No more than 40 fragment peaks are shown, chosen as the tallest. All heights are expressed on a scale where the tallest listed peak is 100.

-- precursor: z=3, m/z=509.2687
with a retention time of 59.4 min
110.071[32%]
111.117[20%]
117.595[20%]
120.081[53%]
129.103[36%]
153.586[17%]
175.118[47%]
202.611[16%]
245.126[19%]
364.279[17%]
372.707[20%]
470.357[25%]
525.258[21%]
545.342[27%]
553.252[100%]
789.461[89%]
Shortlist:
1. VHAMNPSPFSGLLR (confidence 0.90)
Modified residues: none; Chemical formula: C68H108N20O18S; Mass error: -1.9 ppm; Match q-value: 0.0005; Precursor neutral mass: 1524.784 Da; Residues whose order the peaks leave open: V1-N5, P6-S7, P8-F9, S10-L13
Explained peaks:
110.07	Imm-H
120.08	Imm-F
175.12	y1
245.13	internal PF
525.26	a5
545.34	y5
553.25	b5
789.46	y7

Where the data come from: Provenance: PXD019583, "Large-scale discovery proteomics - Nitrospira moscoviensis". Material from Nitrospira moscoviensis was analysed. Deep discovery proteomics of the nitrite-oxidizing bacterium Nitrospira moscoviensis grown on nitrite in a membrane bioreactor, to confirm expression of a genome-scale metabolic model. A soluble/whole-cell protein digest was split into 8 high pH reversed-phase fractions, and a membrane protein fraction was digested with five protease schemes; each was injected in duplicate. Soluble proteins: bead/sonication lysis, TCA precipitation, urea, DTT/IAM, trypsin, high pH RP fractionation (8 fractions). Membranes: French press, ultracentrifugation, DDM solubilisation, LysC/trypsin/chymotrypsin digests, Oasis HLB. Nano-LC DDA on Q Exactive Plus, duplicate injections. The digesting enzyme was trypsin.